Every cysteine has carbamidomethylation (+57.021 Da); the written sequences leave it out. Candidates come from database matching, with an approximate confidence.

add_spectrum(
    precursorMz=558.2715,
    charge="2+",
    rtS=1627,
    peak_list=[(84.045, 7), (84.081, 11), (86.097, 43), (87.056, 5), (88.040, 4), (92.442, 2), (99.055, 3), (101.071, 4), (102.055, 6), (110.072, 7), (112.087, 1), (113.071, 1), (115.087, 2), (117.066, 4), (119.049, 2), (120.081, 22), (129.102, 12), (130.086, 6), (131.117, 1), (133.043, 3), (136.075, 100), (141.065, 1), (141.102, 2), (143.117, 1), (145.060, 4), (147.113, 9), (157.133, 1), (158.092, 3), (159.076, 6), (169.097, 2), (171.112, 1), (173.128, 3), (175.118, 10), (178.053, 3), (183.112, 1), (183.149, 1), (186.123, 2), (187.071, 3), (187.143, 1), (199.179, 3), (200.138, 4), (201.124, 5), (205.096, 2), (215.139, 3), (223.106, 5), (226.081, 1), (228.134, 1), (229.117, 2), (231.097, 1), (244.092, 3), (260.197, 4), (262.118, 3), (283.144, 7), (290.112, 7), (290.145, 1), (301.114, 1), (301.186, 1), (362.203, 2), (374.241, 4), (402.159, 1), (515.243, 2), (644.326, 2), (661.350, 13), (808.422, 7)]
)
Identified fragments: 136.075 = Imm-Y | 86.097 = Imm-L/I | 120.081 = Imm-F | 661.350 = y(6) | 129.102 = y(1)-H2O | 84.081 = Imm-K-NH3 | 147.113 = y(1) | 290.112 = b(3)-H2O | 84.045 = Imm-E-H2O | 808.422 = y(7) | 102.055 = Imm-E | 130.086 = y(1)-NH3 | 159.076 = int. GT | 87.056 = Imm-N | 374.241 = y(3) | 260.197 = y(2) | 145.060 = b(2) | 200.138 = int. NL-CO | 117.066 = a(2) | 244.092 = int. EN | 205.096 = int. FG | 644.326 = y(6)-NH3 | 402.159 = int. GTEN | 141.065 = int. GT-H2O | 228.134 = int. NL | 226.081 = int. EN-H2O | 231.097 = int. TE
Peptide call: GSYFGTENLK, 99%
Mods: none
Theoretical neutral mass: 1114.5295 Da
Share of listed intensity explained: 74%
Cleavages seen: 6 of 9
Taxon: Mus musculus
Order taken from the database: G1-S2, G5-E7

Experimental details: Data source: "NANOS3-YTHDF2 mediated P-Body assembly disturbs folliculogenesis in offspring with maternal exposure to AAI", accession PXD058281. The sample comes from Mus musculus. The sample: extract: DDX6 immunoprecipitation. Digested with trypsin. Fragmentation by HCD; spectra measured on Q Exactive HF.